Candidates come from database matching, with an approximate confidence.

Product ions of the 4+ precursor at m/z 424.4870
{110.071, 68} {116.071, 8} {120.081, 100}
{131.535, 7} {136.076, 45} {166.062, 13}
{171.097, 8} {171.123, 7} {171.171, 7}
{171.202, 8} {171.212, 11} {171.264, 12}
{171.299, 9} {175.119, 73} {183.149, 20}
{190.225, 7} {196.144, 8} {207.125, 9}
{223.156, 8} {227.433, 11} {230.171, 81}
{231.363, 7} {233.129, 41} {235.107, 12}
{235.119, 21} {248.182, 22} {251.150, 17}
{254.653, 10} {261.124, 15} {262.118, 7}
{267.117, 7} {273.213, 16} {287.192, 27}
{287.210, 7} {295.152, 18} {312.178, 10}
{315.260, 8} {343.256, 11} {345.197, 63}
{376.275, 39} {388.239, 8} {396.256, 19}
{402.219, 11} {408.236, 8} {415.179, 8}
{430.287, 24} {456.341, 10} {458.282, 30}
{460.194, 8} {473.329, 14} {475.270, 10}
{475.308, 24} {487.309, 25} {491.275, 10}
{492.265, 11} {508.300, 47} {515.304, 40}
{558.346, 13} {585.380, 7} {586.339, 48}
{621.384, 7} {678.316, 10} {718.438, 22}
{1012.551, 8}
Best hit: [TMT6plex]-DLQPYMPIPHVR
Reliability: confident
Lower-ranked matches: none in contention
PTMs: a TMT 6/10/11-plex tag on the N-terminus
Formula: C75[13C]4H124N19[15N]O19S
Calculated monoisotopic mass: 1693.9177 Da
Error: +0.7 ppm
Share of listed intensity explained: 42%
Bond coverage: 7 of 11
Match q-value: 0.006
Protein's organism: Homo sapiens
Residues whose order the peaks leave open: P4-M6, P9-V11
Peak annotations: y1 175.119, y4 508.300, y4^2 254.653, y5 621.384, y6 718.438, b1 345.197, b2 458.282, b3 586.339, y4-NH3 491.275, a2 430.287, a3 558.346, H immonium 110.071, Y immonium 136.076, tag ion 230.171

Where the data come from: The sample analysed here came from Homo sapiens. Experimental condition: strain: HUDEP2; material: cells; mixed conditions: wild type and HBB knockout. The digestion used trypsin. Acquired on LTQ Orbitrap with HCD.